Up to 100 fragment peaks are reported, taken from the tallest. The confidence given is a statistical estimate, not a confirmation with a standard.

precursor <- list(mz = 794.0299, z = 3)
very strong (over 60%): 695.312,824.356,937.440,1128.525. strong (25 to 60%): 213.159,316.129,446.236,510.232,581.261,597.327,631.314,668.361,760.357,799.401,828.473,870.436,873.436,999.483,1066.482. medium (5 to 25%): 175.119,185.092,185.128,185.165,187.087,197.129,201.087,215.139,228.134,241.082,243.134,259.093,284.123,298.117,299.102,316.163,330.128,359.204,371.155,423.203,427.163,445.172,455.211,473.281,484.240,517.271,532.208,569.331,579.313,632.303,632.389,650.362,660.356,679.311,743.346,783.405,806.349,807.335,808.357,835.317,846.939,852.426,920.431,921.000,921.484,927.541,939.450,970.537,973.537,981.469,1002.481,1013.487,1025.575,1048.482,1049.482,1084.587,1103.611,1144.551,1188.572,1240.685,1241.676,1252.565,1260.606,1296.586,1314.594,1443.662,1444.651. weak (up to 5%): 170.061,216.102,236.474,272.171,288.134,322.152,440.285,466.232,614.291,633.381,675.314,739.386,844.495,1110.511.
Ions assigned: y1 (175.119) | b2 (185.092) | internal LA (185.128) | internal AE (201.087) | internal EI-CO (215.139) | a3 (228.134) | internal EE-H2O (241.082) | internal EI (243.134) | internal EE (259.093) | internal PAD (284.123) | internal EW-CO (288.134) | internal EW-H2O (298.117) | internal EW (316.129) | y2 (322.152) | internal AEE (330.128) | y3-CH4SO (359.204) | b4 (371.155) | y3 (423.203) | internal EEW-H2O (427.163) | internal EEW (445.172) | y4-CH4SO (446.236) | b5-H2O (466.232) | b5 (484.240) | y4 (510.232) | y5-CH4SO (517.271) | a6 (569.331) | b6-H2O (579.313) | b6 (597.327) | y6-CH4SO (631.314) | b7 (668.361) | y6 (695.312) | y7-CH4SO (760.357) | b8 (799.401) | y7-H2O (806.349) | y7-NH3 (807.335) | y7 (824.356) | b9-H2O (852.426) | b9 (870.436) | y8-CH4SO (873.436) | y8 (937.440) | b10-H2O (981.469) | b10 (999.483) | y9-CH4SO (1002.481) | y9-H2O (1048.482) | y9-H2O isotope (1049.482) | y9 (1066.482) | b11-H2O (1110.511) | b11 (1128.525) | y10 (1252.565) | b12-H2O (1296.586) | b12 (1314.594) | b13 (1443.662)
Leading candidate: SPADLLAMAEEWEIENASTM[Oxidation]R
Assignment confidence: near certain
Mods: oxidation on M20
Molecular formula: C100H158N26O37S2
Calculated monoisotopic mass: 2379.0723 Da
Bonds covered: 17 of 20
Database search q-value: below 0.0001
Protein match: Transcription termination factor Rho (rho, A1AXX5)
Protein positions: 26-46

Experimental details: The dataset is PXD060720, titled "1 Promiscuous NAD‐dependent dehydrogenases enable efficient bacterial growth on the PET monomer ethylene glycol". The sample is from Paracoccus denitrificans SD1. Sample details: material: cells. Peptides were generated by digestion with trypsin. Note that the data were acquired on Orbitrap Exploris 480 with HCD fragmentation.